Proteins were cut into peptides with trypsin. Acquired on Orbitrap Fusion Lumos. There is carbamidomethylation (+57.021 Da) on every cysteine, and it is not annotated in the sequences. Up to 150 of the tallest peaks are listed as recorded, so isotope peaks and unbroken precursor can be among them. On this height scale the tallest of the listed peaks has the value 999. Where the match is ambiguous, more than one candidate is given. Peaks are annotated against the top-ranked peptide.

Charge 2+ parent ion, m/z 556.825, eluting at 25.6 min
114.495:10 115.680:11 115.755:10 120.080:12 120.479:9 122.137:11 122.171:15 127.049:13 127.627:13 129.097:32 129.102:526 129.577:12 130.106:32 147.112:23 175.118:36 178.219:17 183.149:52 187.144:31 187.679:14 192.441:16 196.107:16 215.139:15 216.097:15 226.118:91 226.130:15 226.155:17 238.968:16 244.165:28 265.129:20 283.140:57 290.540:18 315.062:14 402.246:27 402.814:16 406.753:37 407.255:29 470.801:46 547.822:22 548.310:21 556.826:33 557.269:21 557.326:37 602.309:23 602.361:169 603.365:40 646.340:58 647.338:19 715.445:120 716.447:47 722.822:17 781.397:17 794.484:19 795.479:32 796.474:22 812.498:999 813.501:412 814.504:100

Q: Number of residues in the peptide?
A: Residue count: 10.

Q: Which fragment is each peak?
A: 175.118 [y1], 402.246 [y3], 602.361 [y5], 715.445 [y6], 812.498 [y7], 406.753 [y7^2], 470.801 [y8^2], 794.484 [y7-18], 283.140 [b3-18], 547.822 [parent-18^2], 548.310 [parent-17^2], 556.826 [parent^2], 226.155 [internal KP], 407.255 [y7^2 M+1], 557.326 [parent^2 M+1], 603.365 [y5 M+1], 716.447 [y6 M+1], 813.501 [y7 M+1], 814.504 [y7 M+2]

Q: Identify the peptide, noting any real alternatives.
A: GDKPISINLR
Match confidence: high, 99%

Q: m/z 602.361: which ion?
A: The peak at m/z 602.361 is assigned to y5, which represents the last 5 residues (SINLR), charge 1+.

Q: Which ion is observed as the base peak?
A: It is y7 at m/z 812.498: the last 7 residues (PISINLR), charge 1+.

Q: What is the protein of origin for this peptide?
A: Conserved repeat domain protein (Fjoh_1645, A5FJE8), residues 114 to 123.

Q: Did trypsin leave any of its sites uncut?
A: None.